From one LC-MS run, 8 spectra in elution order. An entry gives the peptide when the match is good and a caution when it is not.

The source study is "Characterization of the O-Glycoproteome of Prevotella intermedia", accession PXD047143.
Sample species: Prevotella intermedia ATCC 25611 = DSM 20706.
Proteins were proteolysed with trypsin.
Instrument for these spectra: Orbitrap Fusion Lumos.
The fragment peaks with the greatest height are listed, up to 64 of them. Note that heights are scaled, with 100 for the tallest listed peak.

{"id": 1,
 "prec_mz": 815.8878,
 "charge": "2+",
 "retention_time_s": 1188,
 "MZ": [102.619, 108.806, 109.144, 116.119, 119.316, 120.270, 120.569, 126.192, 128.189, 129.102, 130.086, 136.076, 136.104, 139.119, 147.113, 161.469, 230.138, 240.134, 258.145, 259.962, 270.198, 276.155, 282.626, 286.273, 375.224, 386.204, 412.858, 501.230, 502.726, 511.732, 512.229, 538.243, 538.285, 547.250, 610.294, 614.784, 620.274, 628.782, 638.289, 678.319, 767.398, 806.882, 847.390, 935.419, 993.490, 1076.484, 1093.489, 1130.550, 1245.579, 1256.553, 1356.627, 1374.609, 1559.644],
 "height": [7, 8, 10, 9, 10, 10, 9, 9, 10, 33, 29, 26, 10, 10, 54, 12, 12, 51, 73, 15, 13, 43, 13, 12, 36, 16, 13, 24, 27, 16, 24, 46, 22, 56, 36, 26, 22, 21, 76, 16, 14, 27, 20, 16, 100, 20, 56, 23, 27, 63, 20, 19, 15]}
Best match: [Carbamidomethyl]-AKEDHPEASAYVEK (45%); AK[Carbamidomethyl]EDHPEASAYVEK (30%)
Neutral mass: 1629.761 Da
Assigned peaks (first sequence): {"147.113": "y(1)", "276.155": "y(2)", "375.224": "y(3)", "538.285": "y(4)", "767.398": "y(7)", "993.490": "y(9)", "1130.550": "y(10)", "1245.579": "y(11)", "1374.609": "y(12)", "386.204": "b(3)", "501.230": "b(4)", "638.289": "b(5)", "935.419": "b(8)", "511.732": "b(9)^2+", "1093.489": "b(10)", "547.250": "b(10)^2+", "1256.553": "b(11)", "628.782": "b(11)^2+", "678.319": "b(12)^2+", "129.102": "y(1)-18", "130.086": "y(1)-17", "258.145": "y(2)-18", "614.784": "y(11)-17^2+", "240.134": "b(2)-17", "620.274": "b(5)-18", "502.726": "b(9)-18^2+", "538.243": "b(10)-18^2+", "610.294": "a(5)", "806.882": "p-18^2+", "136.076": "imm. Y"}

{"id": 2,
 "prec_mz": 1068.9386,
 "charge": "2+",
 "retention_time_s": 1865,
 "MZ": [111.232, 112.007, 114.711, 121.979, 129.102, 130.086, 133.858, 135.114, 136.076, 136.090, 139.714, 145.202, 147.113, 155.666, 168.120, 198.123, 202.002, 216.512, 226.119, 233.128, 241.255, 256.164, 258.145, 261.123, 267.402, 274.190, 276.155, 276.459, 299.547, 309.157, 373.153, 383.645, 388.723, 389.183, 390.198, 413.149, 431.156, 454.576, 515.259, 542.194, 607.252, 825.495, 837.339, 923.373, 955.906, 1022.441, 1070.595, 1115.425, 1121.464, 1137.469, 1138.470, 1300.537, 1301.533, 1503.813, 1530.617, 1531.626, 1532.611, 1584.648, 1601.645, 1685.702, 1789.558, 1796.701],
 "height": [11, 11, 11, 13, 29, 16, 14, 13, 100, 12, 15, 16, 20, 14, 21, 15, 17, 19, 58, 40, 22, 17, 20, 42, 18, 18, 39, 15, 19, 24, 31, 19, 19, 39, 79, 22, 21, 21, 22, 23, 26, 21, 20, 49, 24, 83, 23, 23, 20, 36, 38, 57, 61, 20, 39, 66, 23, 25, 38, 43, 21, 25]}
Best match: YPQM[Oxidation]ATEYDVN[Ammonia-loss]GSYENEK (70%)
Neutral mass: 2135.863 Da
Assigned peaks: {"147.113": "y(1)", "276.155": "y(2)", "390.198": "y(3)", "923.373": "y(8)", "1022.441": "y(9)", "1137.469": "y(10)", "1300.537": "y(11)", "1530.617": "y(13)", "1601.645": "y(14)", "261.123": "b(2)", "389.183": "b(3)", "607.252": "b(5)", "837.339": "b(7)", "1115.425": "b(9)", "129.102": "y(1)-18", "130.086": "y(1)-17", "258.145": "y(2)-18", "1584.648": "y(14)-17", "233.128": "a(2)", "198.123": "int PQ-28", "226.119": "int PQ", "373.153": "int PQM[Oxidation]", "136.076": "imm. Y", "1138.470": "y(10) isotope", "1301.533": "y(11) isotope", "1531.626": "y(13) isotope"}

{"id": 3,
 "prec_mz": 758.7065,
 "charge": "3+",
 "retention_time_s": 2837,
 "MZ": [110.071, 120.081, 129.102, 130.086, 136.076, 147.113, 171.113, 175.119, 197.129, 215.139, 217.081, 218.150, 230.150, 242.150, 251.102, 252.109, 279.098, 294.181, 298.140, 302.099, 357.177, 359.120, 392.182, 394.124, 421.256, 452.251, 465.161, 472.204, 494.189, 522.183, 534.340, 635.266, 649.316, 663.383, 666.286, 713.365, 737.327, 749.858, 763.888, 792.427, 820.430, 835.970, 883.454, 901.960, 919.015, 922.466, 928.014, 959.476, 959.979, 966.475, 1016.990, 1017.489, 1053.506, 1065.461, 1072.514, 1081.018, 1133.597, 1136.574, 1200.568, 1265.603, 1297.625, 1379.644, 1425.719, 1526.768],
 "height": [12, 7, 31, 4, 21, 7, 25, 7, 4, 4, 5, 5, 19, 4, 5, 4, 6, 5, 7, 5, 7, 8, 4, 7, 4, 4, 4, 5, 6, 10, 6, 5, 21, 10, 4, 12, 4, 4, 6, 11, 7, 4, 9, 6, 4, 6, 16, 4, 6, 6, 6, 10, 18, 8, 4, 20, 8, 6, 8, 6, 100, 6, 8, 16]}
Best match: no confident match
Neutral mass: 2273.098 Da

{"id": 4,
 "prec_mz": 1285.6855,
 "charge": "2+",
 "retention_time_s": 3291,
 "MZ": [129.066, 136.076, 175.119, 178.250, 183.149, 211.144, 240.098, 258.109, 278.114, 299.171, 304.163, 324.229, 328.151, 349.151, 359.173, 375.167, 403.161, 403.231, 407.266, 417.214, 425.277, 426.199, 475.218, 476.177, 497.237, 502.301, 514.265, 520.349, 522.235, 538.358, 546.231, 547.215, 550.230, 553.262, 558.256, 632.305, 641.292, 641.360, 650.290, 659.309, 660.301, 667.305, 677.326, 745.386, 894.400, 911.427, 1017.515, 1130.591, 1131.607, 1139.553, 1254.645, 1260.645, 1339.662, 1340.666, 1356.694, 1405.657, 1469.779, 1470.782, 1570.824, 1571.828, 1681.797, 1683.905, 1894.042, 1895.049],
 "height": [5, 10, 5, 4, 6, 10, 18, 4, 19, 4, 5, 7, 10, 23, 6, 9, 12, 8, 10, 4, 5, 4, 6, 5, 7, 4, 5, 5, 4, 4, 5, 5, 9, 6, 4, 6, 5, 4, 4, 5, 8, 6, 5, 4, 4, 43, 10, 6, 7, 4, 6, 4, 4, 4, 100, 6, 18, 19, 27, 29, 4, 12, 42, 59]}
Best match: YNALSGAPLLTLPEIQQQMVVER (75%)
Neutral mass: 2569.356 Da
Assigned peaks: {"175.119": "y(1)", "304.163": "y(2)", "403.231": "y(3)", "502.301": "y(4)", "1017.515": "y(8)", "1130.591": "y(9)", "1356.694": "y(11)", "1469.779": "y(12)", "1570.824": "y(13)", "1683.905": "y(14)", "1894.042": "y(16)", "278.114": "b(2)", "349.151": "b(3)", "677.326": "b(7)", "1339.662": "y(11)-17", "659.309": "b(7)-18", "660.301": "b(7)-17", "129.066": "int GA", "183.149": "int PL-28", "211.144": "int PL", "299.171": "int NAL", "324.229": "int PLL", "359.173": "int QMV", "425.277": "int PLLT", "538.358": "int PLLTL", "136.076": "imm. Y", "1340.666": "y(11)-17 isotope", "1470.782": "y(12) isotope", "1571.828": "y(13) isotope", "1895.049": "y(16) isotope"}

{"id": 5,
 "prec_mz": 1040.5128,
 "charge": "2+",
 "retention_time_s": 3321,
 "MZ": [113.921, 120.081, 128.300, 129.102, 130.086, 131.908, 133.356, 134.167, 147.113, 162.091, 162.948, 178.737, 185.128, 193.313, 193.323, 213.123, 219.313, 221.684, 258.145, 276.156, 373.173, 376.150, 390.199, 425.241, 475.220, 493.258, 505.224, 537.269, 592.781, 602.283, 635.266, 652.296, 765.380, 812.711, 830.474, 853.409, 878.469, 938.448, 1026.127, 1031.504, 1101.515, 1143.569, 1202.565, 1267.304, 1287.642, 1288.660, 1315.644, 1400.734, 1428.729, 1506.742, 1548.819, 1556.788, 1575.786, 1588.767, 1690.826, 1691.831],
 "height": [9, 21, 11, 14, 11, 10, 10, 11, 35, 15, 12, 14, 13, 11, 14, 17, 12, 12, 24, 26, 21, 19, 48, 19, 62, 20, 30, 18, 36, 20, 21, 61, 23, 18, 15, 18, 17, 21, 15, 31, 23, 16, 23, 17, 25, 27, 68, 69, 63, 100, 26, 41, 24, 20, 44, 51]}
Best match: [Acetyl]-FFRPQGYYTLIFDNEK (60%)
Neutral mass: 2079.011 Da
Assigned peaks: {"147.113": "y(1)", "276.156": "y(2)", "390.199": "y(3)", "505.224": "y(4)", "652.296": "y(5)", "765.380": "y(6)", "878.469": "y(7)", "493.258": "b(3)", "938.448": "b(7)", "1101.515": "b(8)", "1202.565": "b(9)", "1315.644": "b(10)", "1428.729": "b(11)", "1575.786": "b(12)", "1690.826": "b(13)", "129.102": "y(1)-18", "130.086": "y(1)-17", "258.145": "y(2)-18", "373.173": "y(3)-17", "635.266": "y(5)-17", "1287.642": "y(10)-18", "592.781": "b(9)-18^2+", "162.091": "a(1)", "1400.734": "a(11)", "1031.504": "p-18^2+", "120.081": "imm. F", "1691.831": "b(13) isotope"}

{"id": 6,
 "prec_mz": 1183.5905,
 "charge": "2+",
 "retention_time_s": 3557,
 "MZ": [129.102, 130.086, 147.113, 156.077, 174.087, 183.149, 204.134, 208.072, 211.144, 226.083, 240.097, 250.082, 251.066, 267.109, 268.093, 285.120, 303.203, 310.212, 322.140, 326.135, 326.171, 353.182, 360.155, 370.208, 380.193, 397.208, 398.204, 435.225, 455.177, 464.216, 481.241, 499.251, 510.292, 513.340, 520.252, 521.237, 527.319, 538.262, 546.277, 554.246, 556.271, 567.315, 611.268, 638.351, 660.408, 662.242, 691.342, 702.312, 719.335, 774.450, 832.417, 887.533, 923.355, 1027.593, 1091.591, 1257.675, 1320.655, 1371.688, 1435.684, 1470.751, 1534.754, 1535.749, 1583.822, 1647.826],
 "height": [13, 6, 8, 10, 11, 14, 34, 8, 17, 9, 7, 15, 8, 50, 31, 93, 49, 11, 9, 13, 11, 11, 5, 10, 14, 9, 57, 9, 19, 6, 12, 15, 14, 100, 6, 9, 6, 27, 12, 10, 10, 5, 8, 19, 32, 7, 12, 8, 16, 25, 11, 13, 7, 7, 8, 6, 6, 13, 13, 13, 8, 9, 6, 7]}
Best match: [Acetyl]-NQITGYLVDNDGM[Oxidation]INFPIVGK (80%)
Neutral mass: 2365.166 Da
Assigned peaks: {"147.113": "y(1)", "204.134": "y(2)", "303.203": "y(3)", "513.340": "y(5)", "660.408": "y(6)", "774.450": "y(7)", "887.533": "y(8)", "1091.591": "y(10)", "1320.655": "y(12)", "1435.684": "y(13)", "1534.754": "y(14)", "1647.826": "y(15)", "285.120": "b(2)", "398.204": "b(3)", "499.251": "b(4)", "556.271": "b(5)", "719.335": "b(6)", "832.417": "b(7)", "129.102": "y(1)-18", "130.086": "y(1)-17", "1027.593": "y(10)-64", "1371.688": "y(13)-64", "1470.751": "y(14)-64", "267.109": "b(2)-18", "268.093": "b(2)-17", "380.193": "b(3)-18", "481.241": "b(4)-18", "538.262": "b(5)-18", "702.312": "b(6)-17", "370.208": "a(3)", "691.342": "a(6)", "183.149": "int PI-28", "211.144": "int PI", "310.212": "int PIV", "322.140": "int TGY", "435.225": "int ITGY", "1535.749": "y(14) isotope"}

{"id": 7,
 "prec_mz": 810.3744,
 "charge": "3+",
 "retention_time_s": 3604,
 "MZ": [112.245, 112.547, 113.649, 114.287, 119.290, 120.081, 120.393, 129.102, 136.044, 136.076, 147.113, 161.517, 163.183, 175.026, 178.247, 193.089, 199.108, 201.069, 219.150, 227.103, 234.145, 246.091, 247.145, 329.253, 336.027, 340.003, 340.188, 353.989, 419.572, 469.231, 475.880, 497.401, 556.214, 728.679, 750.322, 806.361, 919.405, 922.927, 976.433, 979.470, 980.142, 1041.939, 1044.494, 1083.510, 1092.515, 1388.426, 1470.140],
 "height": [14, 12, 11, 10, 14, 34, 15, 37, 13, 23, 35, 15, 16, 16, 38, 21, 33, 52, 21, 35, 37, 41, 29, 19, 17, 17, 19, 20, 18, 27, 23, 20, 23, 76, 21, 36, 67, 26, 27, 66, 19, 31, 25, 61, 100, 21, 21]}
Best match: no reliable match
Neutral mass: 2428.101 Da

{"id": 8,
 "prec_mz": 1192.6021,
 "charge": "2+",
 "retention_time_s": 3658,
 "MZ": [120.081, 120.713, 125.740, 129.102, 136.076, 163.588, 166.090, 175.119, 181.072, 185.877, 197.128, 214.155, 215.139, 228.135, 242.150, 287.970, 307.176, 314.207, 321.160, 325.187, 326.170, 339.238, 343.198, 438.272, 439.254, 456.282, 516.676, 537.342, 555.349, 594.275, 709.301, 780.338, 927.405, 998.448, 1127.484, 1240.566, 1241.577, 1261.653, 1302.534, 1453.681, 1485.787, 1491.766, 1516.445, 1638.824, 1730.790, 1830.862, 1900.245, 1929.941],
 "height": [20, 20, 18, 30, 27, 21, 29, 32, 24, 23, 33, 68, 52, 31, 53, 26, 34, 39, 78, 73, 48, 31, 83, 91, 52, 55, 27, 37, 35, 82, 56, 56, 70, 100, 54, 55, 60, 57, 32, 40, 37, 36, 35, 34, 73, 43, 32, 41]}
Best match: QITLVVYNNVLEAFADC[Carbamidomethyl]IC[Propionamide]K (75%)
Neutral mass: 2383.190 Da
Assigned peaks: {"321.160": "y(2)", "594.275": "y(4)", "709.301": "y(5)", "780.338": "y(6)", "927.405": "y(7)", "998.448": "y(8)", "1127.484": "y(9)", "1240.566": "y(10)", "1453.681": "y(12)", "1730.790": "y(14)", "242.150": "b(2)", "343.198": "b(3)", "456.282": "b(4)", "555.349": "b(5)", "129.102": "y(1)-18", "325.187": "b(3)-18", "326.170": "b(3)-17", "438.272": "b(4)-18", "439.254": "b(4)-17", "537.342": "b(5)-18", "214.155": "a(2)", "197.128": "int IT-18", "215.139": "int IT", "314.207": "int TLV", "120.081": "imm. F", "136.076": "imm. Y", "1241.577": "y(10) isotope"}